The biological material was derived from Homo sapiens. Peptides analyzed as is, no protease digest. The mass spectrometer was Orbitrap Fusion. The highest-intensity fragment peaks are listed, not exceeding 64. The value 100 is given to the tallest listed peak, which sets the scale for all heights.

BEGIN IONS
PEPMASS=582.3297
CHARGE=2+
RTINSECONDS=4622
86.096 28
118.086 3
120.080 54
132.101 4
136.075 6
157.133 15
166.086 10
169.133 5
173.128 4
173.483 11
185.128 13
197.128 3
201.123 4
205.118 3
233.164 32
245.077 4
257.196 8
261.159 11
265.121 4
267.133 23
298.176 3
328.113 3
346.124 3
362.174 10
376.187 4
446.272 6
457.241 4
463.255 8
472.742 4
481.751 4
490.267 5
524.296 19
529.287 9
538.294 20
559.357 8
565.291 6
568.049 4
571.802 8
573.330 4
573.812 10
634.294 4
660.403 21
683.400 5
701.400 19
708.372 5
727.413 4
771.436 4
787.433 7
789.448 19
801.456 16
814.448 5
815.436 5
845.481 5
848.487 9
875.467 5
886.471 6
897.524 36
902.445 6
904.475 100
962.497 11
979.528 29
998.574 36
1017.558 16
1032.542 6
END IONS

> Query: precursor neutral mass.
Taking the proton mass 1.00728 off the m/z and then multiplying by 2 gives 1162.645 Da.

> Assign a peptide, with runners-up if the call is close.
ALMGKISPVTF, 99%

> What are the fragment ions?
- Imm-F, 120.080
- b9+, 897.524
- b10+, 998.574
- y9+, 979.528
- Imm-L/I, 86.096
- y2+, 267.133
- y10-NH3++, 538.294
- b7+, 701.400
- a2+, 157.133
- b2+, 185.128
- y9-NH3+, 962.497
- prec-NH3++, 573.812
- y1+, 166.086
- y8+, 848.487
- y4+, 463.255
- y9++, 490.267
- int PV-CO, 169.133
- int IS-CO, 173.128
- int IS, 201.123
- y9-NH3++, 481.751
- int ISP, 298.176
- int PV, 197.128
Further peaks fit a co-eluting peptide: FLDETLRSLA (2+, m/z 582.82): b2+ 261.159, b3+ 376.187, y4+ 446.272, y5+ 559.357, y6+ 660.403, y7+ 789.448, b7+ 875.467, y8+ 904.475, y9+ 1017.558